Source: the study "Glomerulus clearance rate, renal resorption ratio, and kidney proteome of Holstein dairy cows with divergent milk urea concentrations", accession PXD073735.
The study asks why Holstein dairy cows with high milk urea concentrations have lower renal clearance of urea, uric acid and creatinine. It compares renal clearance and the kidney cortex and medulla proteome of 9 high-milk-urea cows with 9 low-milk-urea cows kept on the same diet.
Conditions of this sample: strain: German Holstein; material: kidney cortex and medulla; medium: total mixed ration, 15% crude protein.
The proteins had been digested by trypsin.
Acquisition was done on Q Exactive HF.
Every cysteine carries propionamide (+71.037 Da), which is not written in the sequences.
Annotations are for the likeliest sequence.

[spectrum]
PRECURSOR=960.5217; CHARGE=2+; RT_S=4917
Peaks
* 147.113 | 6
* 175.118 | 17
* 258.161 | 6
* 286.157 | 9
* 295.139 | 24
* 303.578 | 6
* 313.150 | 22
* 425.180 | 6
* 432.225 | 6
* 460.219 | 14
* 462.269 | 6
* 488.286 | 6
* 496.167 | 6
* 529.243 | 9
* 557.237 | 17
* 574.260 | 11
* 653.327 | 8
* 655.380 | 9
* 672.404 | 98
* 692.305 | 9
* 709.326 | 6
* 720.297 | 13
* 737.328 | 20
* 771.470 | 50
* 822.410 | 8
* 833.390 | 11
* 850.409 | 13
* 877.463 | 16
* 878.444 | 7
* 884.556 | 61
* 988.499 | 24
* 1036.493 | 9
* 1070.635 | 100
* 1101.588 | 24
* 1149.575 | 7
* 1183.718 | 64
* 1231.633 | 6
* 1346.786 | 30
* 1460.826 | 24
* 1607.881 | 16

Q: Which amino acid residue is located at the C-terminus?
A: Arginine, symbol R.

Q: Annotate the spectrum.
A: 1070.64 y9 | 672.40 y6 | 1183.72 y10 | 884.56 y8 | 771.47 y7 | 1346.79 y11 | 295.14 b3-H2O | 1460.83 y12 | 313.15 b3 | 737.33 b6 | 557.24 b5-NH3 | 175.12 y1 | 1607.88 y13 | 460.22 b4 | 850.41 b7 | 720.30 b6-NH3 | 833.39 b7-NH3 | 574.26 b5 | 655.38 y6-NH3 | 1036.49 b8 | 822.41 a7 | 1149.58 b9 | 709.33 a6 | 432.23 a4 | 462.27 y4 | 425.18 FNY internal

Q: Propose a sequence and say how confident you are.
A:
* PSQFNYLWIVPISSIR [99%]